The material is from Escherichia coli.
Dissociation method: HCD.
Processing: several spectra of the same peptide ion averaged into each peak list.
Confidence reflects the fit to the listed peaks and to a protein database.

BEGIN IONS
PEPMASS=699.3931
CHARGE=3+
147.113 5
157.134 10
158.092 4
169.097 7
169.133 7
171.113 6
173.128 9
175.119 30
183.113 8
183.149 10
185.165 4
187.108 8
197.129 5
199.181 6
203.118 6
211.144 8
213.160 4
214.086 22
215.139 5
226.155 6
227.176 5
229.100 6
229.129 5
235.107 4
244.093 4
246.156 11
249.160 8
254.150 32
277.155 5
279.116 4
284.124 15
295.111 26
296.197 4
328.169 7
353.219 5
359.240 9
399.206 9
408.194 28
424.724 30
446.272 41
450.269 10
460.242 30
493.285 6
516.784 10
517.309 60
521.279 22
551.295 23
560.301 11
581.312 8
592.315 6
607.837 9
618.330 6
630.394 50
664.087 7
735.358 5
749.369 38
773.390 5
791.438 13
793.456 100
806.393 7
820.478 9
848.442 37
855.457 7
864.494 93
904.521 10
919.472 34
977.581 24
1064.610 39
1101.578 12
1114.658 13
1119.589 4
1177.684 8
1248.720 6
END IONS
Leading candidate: FM[Oxidation]ILPMVALSLAYIASIAR
Conf.: 99%
Close rivals: none
PTMs: oxidation on M2
Monoisotopic mass: 2095.1574 Da
Cleavages seen: 17 of 18
Protein match: Oligopeptide transport system permease protein OppB (oppB, P0AFH2)
Location: 173-191
Residues the ladder does not order: F1-M2
Peaks accounted for:
* 158.092 = y1-NH3
* 171.113 = internal VA
* 175.119 = y1
* 183.149 = internal LP-CO
* 199.181 = internal IL-CO
* 211.144 = internal LP
* 227.176 = internal IL
* 229.100 = internal PM
* 229.129 = y2-NH3
* 235.107 = internal AY
* 246.156 = y2
* 249.160 = internal YI-CO
* 277.155 = internal YI
* 295.111 = b2
* 328.169 = internal PMV
* 359.240 = y3
* 399.206 = internal PMVA
* 408.194 = b3
* 446.272 = y4
* 493.285 = a4
* 517.309 = y5
* 521.279 = b4
* 618.330 = b5
* 630.394 = y6
* 749.369 = b6
* 793.456 = y7
* 848.442 = b7
* 864.494 = y8
* 919.472 = b8
* 977.581 = y9
* 1064.610 = y10
* 1101.578 = b10-H2O
* 1119.589 = b10
* 1177.684 = y11
* 1248.720 = y12